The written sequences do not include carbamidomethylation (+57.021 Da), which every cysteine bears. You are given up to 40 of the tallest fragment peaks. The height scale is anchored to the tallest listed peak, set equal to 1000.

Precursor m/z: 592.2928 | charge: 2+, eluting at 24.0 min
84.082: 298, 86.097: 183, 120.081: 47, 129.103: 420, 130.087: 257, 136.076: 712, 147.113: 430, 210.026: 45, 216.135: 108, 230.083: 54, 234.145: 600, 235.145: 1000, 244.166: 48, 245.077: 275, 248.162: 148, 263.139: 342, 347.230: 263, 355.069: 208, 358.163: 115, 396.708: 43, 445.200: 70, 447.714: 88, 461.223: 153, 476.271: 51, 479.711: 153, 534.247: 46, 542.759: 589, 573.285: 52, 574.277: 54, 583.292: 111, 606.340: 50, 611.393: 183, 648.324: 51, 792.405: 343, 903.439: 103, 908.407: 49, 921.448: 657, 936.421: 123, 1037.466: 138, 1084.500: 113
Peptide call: VYEGERAMTK (almost certain)
PTMs: none
Calculated mass: 1182.5703 Da
Mass error: +0.6 ppm
Bond coverage: 6 of 9
Residues whose order the peaks leave open: G4-E5, R6-M8
Annotated peaks:
- 84.082: imm. K-NH3
- 129.103: y1-H2O+
- 130.087: y1-NH3+
- 136.076: imm. Y
- 147.113: y1+
- 235.145: a2+
- 248.162: y2+
- 263.139: b2+
- 396.708: y7++
- 461.223: y8++
- 534.247: y9-NH3++
- 542.759: y9++
- 583.292: p-H2O++
- 606.340: y5+
- 792.405: y7+
- 903.439: y8-H2O+
- 921.448: y8+
- 936.421: b8+
- 1037.466: b9+
- 1084.500: y9+

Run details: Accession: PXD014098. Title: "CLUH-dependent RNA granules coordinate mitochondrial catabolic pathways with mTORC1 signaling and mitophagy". The sample was taken from Mus musculus. The study asks how the mRNA-binding protein CLUH organises mitochondrial metabolism in liver cells in response to nutrients. Label-free proteomics compared primary hepatocytes from liver-specific Cluh knockout mice and wild-type littermates, under basal glucose-rich medium and after 2 h of HBSS starvation. Experimental condition: material: primary hepatocytes; genotype: liver-specific Cluh knockout. The protein sample was treated with trypsin for digestion. Peptides were fragmented with HCD and the spectra were recorded on Q Exactive.